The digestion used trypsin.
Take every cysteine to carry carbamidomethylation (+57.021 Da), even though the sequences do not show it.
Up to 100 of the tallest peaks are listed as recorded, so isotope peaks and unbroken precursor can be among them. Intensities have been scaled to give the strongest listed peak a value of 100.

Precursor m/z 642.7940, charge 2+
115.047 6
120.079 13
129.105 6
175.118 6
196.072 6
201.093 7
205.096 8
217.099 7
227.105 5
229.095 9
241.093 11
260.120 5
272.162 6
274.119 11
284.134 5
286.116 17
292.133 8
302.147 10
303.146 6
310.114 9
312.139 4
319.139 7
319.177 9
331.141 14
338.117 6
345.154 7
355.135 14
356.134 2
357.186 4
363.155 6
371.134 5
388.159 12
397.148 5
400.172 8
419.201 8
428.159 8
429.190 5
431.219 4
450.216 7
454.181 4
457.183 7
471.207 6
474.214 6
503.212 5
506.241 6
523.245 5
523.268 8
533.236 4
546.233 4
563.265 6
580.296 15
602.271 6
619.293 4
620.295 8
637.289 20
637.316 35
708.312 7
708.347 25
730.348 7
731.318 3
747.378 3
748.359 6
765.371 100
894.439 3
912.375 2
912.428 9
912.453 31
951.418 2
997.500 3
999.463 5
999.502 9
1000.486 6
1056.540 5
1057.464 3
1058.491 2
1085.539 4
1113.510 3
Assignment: GGNFSGQGGFGGSR
Assignment confidence: 90%
Elemental formula: C53H77N19O19 | Intensity explained: 37% | Bond coverage: 7 of 13 | Order taken from the database: G1-N3, F4-G6, F10-G11, G12-S13
Peak labels: immonium F = 120.079; y1 = 175.118; b3 = 229.095; int(FSG-18) = 274.119; int(FSG) = 292.133; y3-17 = 302.147; y3 = 319.177; y5-17 = 506.241; y5 = 523.268; y6-17 = 563.265; y6 = 580.296; y7-18 = 619.293; y7-17 = 620.295; y7 = 637.316; y8 = 765.371